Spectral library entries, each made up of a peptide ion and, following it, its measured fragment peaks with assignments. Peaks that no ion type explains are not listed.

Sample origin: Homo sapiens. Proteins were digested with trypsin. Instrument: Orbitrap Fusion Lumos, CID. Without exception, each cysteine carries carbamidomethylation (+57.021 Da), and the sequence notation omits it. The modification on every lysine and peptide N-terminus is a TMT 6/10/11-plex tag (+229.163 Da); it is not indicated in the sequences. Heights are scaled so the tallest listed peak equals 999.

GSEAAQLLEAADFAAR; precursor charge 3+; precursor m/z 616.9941
317.1931 ... 196 y_3
464.2680 ... 370 y_4
574.3060 ... 159 b_4
579.2811 ... 847 y_5
645.3350 ... 137 b_5
650.3260 ... 999 y_6
721.3340 ... 692 y_7
773.3970 ... 474 b_6
832.3921 ... 85 y_8-H2O
850.4110 ... 831 y_8
886.4980 ... 472 b_7
963.4850 ... 240 y_9
Confidence: almost certain

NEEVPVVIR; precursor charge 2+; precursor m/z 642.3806
316.2071 ... 58 a_1
344.2031 ... 204 b_1
473.2541 ... 497 b_2
574.3011 ... 94 a_3
583.3930 ... 514 y_5
602.3010 ... 999 b_3
682.4330 ... 725 y_6
897.4811 ... 756 b_6
940.5400 ... 310 y_8
1109.6271 ... 605 b_8
Confidence: almost certain